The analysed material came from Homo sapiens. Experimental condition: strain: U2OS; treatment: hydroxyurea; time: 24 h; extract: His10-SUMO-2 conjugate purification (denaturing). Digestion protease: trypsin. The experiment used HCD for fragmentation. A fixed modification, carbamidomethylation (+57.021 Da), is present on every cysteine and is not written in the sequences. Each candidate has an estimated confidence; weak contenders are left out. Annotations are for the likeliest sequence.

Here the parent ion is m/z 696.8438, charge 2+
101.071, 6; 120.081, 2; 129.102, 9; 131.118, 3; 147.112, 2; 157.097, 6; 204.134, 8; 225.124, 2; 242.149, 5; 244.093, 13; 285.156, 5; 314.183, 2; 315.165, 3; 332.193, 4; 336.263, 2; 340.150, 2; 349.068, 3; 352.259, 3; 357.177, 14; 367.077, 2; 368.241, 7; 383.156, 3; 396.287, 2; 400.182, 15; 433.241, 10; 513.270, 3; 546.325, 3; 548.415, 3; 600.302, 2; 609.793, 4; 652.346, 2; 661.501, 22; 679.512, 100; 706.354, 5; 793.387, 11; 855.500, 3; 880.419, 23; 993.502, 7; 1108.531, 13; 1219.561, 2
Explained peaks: 147.112 [y1 +K], 204.134 [y2 +G], 332.193 [y3 +Q], 433.241 [y4 +T], 546.325 [y5 +I], 706.354 [y6 +C], 793.387 [y7 +S], 880.419 [y8 +S], 993.502 [y9 +L], 1108.531 [y10 +D], 157.097 [b1 +[Carbamyl]-L], 285.156 [b2 +Q], 400.182 [b3 +D], 513.270 [b4 +L], 600.302 [b5 +S], 314.183 [y3-H2O], 315.165 [y3-NH3], 1219.561 [y11-NH3], 609.793 [y11-H2O++], 383.156 [b3-NH3], 129.102 [a1], 244.093 [QD internal], 357.177 [QDL internal], 101.071 [immonium Q]
Peptide: [Carbamyl]-LQDLSSCITQGK - 0.99
PTMs: carbamylation on the N-terminus; Elemental formula: C56H97N17O22S; Calculated monoisotopic mass: 1391.6715 Da; Error: +1.1 ppm; Bonds covered: 11 of 11; Precursor neutral mass: 1391.673 Da